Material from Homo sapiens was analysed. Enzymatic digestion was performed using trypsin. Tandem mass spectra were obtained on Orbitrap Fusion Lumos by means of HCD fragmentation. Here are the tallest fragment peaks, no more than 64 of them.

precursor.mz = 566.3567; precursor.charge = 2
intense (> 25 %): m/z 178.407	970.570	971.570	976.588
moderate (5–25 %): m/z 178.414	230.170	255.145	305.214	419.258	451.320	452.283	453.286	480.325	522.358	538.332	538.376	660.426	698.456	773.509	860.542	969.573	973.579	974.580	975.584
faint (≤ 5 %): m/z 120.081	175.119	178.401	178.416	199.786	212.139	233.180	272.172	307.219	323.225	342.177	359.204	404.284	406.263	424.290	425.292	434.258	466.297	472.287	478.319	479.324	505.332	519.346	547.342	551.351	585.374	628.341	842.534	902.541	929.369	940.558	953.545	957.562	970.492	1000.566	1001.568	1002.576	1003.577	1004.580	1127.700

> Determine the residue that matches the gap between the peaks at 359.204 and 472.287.
Here the gap is 113.083, a match for leucine or isoleucine (L/I) with its residue mass of 113.084.

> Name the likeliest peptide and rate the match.
(tmtpro)-ELILSPR, near certain

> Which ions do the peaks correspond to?
175.119 = y1; 255.145 = y2-NH3; 272.172 = y2; 305.214 = cleaved tag; 342.177 = y3-NH3; 359.204 = y3; 406.263 = a1; 434.258 = b1; 472.287 = y4; 519.346 = a2; 547.342 = b2; 585.374 = y5; 660.426 = b3; 698.456 = y6; 773.509 = b4; 842.534 = b5-H2O; 860.542 = b5

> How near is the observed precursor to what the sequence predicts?
Expected m/z 566.3565; deviation +0.4 ppm.

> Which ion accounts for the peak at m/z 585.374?
The ion observed at m/z 585.374 is y5. It represents the last 5 residues (ILSPR), charge 1+.

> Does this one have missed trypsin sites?
There are none.

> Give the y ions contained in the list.
y1, y2, y3, y4, y5 and y6.